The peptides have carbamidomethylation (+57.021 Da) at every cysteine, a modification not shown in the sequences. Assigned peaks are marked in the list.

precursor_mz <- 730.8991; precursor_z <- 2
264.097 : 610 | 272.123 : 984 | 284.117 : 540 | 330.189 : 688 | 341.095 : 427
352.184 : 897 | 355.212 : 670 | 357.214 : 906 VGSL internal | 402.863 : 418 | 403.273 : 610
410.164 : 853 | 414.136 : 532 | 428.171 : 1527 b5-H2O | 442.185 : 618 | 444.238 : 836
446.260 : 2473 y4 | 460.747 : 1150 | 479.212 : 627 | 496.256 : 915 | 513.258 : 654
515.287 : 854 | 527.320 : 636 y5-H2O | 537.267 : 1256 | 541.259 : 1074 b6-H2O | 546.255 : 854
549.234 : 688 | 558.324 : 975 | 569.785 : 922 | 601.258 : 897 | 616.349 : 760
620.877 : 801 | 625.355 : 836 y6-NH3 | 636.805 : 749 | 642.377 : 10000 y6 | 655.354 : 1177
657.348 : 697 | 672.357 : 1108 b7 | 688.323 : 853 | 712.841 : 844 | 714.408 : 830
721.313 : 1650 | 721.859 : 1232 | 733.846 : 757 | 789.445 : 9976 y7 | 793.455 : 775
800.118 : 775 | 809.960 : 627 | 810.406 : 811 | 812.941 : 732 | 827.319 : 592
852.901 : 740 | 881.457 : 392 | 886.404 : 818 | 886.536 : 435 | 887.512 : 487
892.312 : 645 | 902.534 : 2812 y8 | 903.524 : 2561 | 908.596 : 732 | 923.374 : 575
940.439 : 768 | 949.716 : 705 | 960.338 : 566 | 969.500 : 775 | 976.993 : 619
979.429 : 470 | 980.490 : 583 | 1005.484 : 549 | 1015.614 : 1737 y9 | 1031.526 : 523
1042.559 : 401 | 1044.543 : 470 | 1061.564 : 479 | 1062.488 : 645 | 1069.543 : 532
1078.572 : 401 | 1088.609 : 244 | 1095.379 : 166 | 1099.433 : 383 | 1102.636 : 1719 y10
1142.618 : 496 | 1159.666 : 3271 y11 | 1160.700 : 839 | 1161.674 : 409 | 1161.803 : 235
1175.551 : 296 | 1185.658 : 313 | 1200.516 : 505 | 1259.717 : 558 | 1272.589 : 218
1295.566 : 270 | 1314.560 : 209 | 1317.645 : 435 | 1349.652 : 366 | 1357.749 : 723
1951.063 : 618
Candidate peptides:
  DSVGSLLFPVIEGK	confident
Elemental formula: C67H109N15O21 | Monoisotopic mass: 1459.7922 Da | Error: -5.9 ppm | Explained intensity: 40% | Bonds covered: 7 of 13 | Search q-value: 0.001 | Organism: Mus musculus | Measured neutral mass: 1459.784 Da

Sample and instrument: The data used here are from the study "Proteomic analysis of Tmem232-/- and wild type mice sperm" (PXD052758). Material from Mus musculus was analysed. Conditions of this sample: material: sperm from caudal epididymis; time: 8 weeks old; multiplexed genotypes: Tmem232 knockout and wild type. Digested with trypsin. Analysis was carried out on timsTOF Pro. Where isotope peaks gave a fragment's charge, it was converted to its singly charged m/z.